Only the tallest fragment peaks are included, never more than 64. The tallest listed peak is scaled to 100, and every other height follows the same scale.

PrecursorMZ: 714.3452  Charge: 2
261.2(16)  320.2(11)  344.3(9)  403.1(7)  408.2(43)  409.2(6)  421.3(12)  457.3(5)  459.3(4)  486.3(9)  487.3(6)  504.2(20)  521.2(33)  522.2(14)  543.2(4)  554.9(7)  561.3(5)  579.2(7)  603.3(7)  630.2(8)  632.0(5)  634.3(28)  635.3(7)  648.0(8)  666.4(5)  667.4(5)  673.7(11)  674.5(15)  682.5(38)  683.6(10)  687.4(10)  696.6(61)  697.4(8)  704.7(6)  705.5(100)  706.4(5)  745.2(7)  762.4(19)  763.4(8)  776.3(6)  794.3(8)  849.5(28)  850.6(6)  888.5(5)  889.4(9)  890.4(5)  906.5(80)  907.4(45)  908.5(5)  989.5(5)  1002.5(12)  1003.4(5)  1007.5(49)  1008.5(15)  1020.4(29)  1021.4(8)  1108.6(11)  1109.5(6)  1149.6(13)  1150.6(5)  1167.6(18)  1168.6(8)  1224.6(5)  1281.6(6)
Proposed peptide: FGDTTGSQLIM(ox)GGK
Confidence: firm
Runners-up: none close
Mods: oxidation on M11; Monoisotopic mass: 1426.6762 Da; Mass error: -0.3 ppm; Bonds covered: 11 of 13; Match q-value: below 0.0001
Fragment annotation: y3 at 261.2, b3 at 320.2, b4-H2O at 403.1, y4 at 408.2, y4 M+1 at 409.2, b4 at 421.3, y5 at 521.2, b5 at 522.2, y11^2 at 554.9, b6-H2O at 561.3, b6 at 579.2, y6 at 634.3, y6 M+1 at 635.3, b7 at 666.4, p-H2O^2 at 705.5, y7 at 762.4, y7 M+1 at 763.4, b8-H2O at 776.3, b8 at 794.3, y8 at 849.5, y8 M+1 at 850.6, y9-H2O at 888.5, b9-H2O or y9-NH3 at 889.4, y9 at 906.5, y10-H2O at 989.5, b10-H2O at 1002.5, y10 at 1007.5, y10 M+1 at 1008.5, b10 at 1020.4, b10 M+1 at 1021.4, y11 at 1108.6, y11 M+1 at 1109.5, b11-H2O at 1149.6, b11 at 1167.6, b11 M+1 at 1168.6, b12 at 1224.6, b13 at 1281.6

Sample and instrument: The study's record names Bathymodiolus thermophilus and Bathymodiolus azoricus. Experimental condition: material: gill tissue. Proteins were proteolysed with trypsin. Fragment masses are of low resolution, good to about 0.5 m/z.